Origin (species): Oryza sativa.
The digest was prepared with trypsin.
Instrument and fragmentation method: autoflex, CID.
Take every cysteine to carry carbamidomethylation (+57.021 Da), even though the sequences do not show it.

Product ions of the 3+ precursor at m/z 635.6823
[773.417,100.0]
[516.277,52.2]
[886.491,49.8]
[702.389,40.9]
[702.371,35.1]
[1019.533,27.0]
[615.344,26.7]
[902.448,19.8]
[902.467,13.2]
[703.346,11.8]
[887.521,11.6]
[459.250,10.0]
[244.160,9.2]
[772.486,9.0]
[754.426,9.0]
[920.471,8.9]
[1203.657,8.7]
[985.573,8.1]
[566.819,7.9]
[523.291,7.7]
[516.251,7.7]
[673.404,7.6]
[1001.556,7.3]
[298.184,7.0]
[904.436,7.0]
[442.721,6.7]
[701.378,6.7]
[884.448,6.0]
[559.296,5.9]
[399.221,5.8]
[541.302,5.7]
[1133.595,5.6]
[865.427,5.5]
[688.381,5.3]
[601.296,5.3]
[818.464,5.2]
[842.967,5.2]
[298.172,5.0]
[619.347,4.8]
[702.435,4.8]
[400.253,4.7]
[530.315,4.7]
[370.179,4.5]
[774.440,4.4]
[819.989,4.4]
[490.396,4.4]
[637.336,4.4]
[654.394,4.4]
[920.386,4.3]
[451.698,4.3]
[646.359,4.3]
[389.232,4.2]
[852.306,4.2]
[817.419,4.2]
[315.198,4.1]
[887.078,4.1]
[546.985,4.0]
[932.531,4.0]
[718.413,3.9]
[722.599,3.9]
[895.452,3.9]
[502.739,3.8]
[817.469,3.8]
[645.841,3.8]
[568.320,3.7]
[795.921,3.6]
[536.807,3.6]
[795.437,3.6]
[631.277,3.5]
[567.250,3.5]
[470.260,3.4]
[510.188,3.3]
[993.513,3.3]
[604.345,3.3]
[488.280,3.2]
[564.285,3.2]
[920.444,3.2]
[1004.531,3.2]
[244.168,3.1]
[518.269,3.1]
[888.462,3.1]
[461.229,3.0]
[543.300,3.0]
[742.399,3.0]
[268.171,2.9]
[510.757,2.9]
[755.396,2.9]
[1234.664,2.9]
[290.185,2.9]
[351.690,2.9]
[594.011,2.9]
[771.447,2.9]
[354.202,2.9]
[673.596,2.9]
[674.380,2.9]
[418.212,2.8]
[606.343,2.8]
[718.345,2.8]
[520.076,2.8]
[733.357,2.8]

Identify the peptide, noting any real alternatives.
TTLTAALTM(+15.99)VLASVGGSAPK - very high, 99%

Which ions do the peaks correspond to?
y2 at 244.168; b3-18 at 298.172; y3 at 315.198; y8^2+ at 351.690; b4-18 at 399.221; y5 at 459.250; b5-18 at 470.260; b5 at 488.280; y6 at 516.277; b6-18 at 541.302; y7 at 615.344; b7-18 at 654.394; y8 at 702.371; y9-18 at 755.396; y9 at 773.417; y17^2+ at 795.437; y18-18^2+ at 842.967; y10 at 886.491; b9-18 at 902.467; b9 at 920.471; y11 at 985.573; b10 at 1019.533; b12 at 1203.657

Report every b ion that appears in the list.
b5, b9, b10 and b12.

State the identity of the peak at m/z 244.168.
The peak at m/z 244.168 comes from y2, that is, the last 2 residues (PK), charge 1+.

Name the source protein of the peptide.
Elongation factor Tu (OJ1126_D09.31-1, A0A0P0VL59), residues 84 to 103.

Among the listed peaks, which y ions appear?
y2, y3, y5, y6, y7, y8, y9, y10, y11 and y17.